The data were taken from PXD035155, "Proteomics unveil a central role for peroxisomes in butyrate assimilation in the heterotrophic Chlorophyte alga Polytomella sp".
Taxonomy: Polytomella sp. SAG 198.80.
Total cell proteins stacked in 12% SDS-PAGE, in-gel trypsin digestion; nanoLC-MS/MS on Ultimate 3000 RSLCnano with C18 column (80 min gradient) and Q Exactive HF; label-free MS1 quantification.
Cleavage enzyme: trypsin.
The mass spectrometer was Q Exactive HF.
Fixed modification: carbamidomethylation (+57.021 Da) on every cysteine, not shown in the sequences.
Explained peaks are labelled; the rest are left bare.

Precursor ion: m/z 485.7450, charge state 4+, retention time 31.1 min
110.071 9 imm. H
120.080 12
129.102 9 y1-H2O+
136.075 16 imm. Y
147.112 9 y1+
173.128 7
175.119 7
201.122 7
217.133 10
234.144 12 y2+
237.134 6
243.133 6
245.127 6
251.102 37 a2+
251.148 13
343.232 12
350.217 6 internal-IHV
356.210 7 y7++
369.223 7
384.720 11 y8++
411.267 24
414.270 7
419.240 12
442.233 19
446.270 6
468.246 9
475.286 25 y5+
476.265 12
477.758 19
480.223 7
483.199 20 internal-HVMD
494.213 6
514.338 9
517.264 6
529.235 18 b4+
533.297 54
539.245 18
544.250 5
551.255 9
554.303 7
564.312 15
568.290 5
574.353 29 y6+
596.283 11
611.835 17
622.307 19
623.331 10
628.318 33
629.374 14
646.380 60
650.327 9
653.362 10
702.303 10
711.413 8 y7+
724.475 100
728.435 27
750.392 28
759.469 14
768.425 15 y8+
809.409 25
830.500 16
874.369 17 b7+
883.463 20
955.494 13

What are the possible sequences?
DYIHVMDLANGHVAAVSK
Confidence: confident
Close rivals: none close

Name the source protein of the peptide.
UDP-glucose 4-epimerase (PPAR00522_LOCUS15270, A0A7S0YIF0, Polytomella parva), residues 240 to 257.